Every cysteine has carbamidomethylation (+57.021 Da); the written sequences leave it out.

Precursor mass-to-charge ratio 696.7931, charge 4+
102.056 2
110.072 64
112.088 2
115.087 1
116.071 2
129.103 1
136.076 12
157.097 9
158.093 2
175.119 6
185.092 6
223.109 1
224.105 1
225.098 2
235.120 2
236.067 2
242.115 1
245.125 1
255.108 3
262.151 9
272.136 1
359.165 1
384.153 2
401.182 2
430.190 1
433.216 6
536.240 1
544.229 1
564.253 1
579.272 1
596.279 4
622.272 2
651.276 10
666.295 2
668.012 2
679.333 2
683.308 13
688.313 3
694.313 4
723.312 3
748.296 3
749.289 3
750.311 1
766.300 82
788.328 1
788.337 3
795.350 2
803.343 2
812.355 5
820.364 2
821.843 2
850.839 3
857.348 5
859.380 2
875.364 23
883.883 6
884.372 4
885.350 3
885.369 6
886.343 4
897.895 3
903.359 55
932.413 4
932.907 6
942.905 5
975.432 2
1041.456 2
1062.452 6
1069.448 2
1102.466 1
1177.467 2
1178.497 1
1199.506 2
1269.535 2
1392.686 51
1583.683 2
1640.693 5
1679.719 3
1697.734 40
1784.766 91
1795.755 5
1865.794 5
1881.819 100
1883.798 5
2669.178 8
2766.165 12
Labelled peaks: 175.119 (y1); 262.151 (y2); 433.216 (y4); 596.279 (y5); 683.308 (y6); 812.355 (y7); 975.432 (y8); 1062.452 (y9); 1177.467 (y10); 1583.683 (y13); 1640.693 (y14); 1697.734 (y15); 1784.766 (y16); 1881.819 (y17); 272.136 (b2); 401.182 (b3); 651.276 (b5); 766.300 (b6); 903.359 (b7); 544.229 (b9++); 158.093 (y1-NH3); 245.125 (y2-NH3); 359.165 (y3-NH3); 666.295 (y6-NH3); 1679.719 (y15-H2O); 883.883 (y16-H2O++); 884.372 (y16-NH3++); 932.413 (y17-H2O++); 932.907 (y17-NH3++); 1102.466 (y20-NH3++); 255.108 (b2-NH3); 384.153 (b3-NH3); 748.296 (b6-H2O); 885.350 (b7-H2O); 886.343 (b7-NH3); 1069.448 (b9-H2O); 795.350 (b14-H2O++); 875.364 (a7); 157.097 (internal PS-CO); 185.092 (internal PS); 224.105 (internal PSG-H2O); 235.120 (internal HP); 242.115 (internal PSG); 102.056 (E immonium); 110.072 (H immonium); 112.088 (R-NH3 immonium); 136.076 (Y immonium)
Interpretation: DREYSDHPSGGSYRDSYESYGNSR - confident
Modified residues: none; Monoisotopic mass: 2783.1444 Da; Error: -0.4 ppm; Intensity explained: 79%; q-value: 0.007; Taxon: Rattus norvegicus; Measured neutral mass: 2783.143 Da; Residues the ladder does not order: D1-R2, Y4-S5, S12-R14, G21-N22

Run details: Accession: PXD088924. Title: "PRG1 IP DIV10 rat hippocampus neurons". Sampled organism(s): Rattus norvegicus. Sample conditions: material: primary hippocampal neurons, immunoprecipitate; time: 10 days in vitro. Proteolysis: trypsin. Spectrometer: Q Exactive HF-X. Note that fragments of known charge are reported as if singly charged.